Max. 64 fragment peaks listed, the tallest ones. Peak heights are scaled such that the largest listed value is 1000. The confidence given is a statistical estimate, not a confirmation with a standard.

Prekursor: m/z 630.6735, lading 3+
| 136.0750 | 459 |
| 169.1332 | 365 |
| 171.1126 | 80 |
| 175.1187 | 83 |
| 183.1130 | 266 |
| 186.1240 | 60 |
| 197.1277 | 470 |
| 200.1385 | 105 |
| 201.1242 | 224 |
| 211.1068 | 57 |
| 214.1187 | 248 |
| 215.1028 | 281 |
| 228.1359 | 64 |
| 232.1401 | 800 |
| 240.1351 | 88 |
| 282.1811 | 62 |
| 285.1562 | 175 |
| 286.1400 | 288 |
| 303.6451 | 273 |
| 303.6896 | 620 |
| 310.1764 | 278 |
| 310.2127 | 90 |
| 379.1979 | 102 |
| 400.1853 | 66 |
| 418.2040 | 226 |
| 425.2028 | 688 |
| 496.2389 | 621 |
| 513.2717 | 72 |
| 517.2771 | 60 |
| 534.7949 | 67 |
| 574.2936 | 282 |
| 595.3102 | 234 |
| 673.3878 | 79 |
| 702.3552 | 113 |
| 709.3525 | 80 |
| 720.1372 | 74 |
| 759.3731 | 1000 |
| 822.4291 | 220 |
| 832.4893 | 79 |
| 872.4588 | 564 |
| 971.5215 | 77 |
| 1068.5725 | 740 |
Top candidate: (pyro)-QVVDAVNIPVIGAGGVADGR (confidence 0.99)
Modifications: cyclisation to pyroglutamate on the N-terminus
Molecular formula: C82H136N24O27
Error: -1.1 ppm
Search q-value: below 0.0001
Protein match: Probable nitronate monooxygenase (fabK, A0AAX1K2D7)
Position in protein: 156-175
Protein's organism: Streptococcus mutans
Precursor neutral mass: 1888.999 Da
Peak identities: 759.3731 (y9), 232.1401 (y2), 1068.5725 (y12), 425.2028 (b4), 496.2389 (b5), 872.4588 (y10), 197.1277 (internal PV), 169.1332 (internal PV-28), 286.1400 (internal VDA), 574.2936 (y6), 215.1028 (internal VD), 310.1764 (b3), 183.1130 (a2), 214.1187 (internal VN), 595.3102 (b6), 418.2040 (y4), 822.4291 (b8), 285.1562 (internal AVN), 702.3552 (y8), 200.1385 (internal NI-28), 310.2127 (internal IPV), 175.1187 (y1), 171.1126 (internal AV), 709.3525 (b7), 971.5215 (y11), 534.7949 (y12^2), 400.1853 (internal DAVN), 228.1359 (internal NI), 282.1811 (a3), 517.2771 (y5), 186.1240 (internal VN-28), 211.1068 (b2)

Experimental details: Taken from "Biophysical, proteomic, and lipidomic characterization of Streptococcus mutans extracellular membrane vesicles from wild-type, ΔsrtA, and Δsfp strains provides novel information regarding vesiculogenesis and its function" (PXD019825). This one is from Streptococcus mutans serotype C. Recorded for this sample: material: cytoplasmic membrane; medium: Terleckyj defined medium; genotype: wild type. Enzyme: trypsin. Note that the instrument was Q Exactive HF.